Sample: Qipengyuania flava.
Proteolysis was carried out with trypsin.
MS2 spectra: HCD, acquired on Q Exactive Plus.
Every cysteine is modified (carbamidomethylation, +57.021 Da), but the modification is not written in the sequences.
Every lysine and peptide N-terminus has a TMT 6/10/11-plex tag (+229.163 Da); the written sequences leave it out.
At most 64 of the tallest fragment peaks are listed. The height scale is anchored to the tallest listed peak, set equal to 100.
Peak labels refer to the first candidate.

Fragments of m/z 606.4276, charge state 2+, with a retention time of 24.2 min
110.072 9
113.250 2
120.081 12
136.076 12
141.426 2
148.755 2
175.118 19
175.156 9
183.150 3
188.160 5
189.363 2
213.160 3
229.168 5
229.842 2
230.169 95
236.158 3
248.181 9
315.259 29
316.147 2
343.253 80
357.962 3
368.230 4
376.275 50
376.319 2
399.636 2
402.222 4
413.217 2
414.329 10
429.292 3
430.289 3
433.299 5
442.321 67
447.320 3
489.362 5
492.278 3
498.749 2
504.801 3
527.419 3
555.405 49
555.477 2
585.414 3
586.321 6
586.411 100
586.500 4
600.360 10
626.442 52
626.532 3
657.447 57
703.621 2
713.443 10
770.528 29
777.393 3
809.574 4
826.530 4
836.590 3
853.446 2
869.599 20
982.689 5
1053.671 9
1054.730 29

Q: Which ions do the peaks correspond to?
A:
213.16 int. VI
230.17 tag ion
315.26 a1
343.25 b1
376.28 y1
414.33 a2
442.32 b2
489.36 y2
555.41 b3
586.41 y3
626.44 b4
657.45 y4
770.53 y5
869.60 y6

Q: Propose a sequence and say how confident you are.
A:
* LVIAPIK | 99%

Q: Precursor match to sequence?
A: Theoretical m/z 606.4282; mass error -1.0 ppm.